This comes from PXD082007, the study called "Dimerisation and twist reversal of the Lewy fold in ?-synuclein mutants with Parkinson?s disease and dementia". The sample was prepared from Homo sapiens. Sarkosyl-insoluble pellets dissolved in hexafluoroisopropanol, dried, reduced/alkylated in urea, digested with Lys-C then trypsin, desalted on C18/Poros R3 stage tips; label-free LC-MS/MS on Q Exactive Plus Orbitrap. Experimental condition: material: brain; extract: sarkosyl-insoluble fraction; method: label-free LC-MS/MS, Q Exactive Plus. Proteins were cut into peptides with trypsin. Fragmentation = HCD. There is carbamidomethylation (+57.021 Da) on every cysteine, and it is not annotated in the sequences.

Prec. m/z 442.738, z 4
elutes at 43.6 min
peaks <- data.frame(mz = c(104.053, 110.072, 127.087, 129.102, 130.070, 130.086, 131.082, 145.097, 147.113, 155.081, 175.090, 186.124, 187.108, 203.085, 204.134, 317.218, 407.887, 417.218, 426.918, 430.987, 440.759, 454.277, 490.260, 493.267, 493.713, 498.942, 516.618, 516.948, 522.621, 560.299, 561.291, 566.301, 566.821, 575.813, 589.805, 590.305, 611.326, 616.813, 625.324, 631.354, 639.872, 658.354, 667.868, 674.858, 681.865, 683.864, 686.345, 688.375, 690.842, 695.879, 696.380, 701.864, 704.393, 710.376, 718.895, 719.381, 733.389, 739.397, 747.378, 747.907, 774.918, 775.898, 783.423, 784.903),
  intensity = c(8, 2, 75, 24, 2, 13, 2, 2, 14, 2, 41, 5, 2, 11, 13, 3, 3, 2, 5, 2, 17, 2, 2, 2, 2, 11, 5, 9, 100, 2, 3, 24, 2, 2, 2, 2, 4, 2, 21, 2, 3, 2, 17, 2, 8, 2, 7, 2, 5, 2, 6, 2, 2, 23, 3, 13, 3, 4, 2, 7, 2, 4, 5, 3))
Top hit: AMASELREHRAAQLGK
Probability: 0.99
Close rivals: none in contention
Mods: none
Chemical formula: C73H126N26O23S
Calculated monoisotopic mass: 1766.9210 Da
Matched intensity: 56%
Organism: Homo sapiens
Measured neutral mass: 1766.923 Da
Stretches of unproven order: L6-E8, H9-Q13
Peak assignments:
imm M: 104.053
imm H: 110.072
y1-18: 129.102
y1-17: 130.086
y1: 147.113
a2: 175.090
y2-18: 186.124
y2-17: 187.108
b2: 203.085
y2: 204.134
y3: 317.218
y11^3: 426.918
y8^2: 440.759
y13^3: 498.942
y14^3: 522.621
y15^3: 566.301
y11-17^2: 631.354
y11^2: 639.872
y12-17^2: 695.879
y12^2: 704.393
y13-17^2: 739.397
y13^2: 747.907
y14-17^2: 774.918
y14^2: 783.423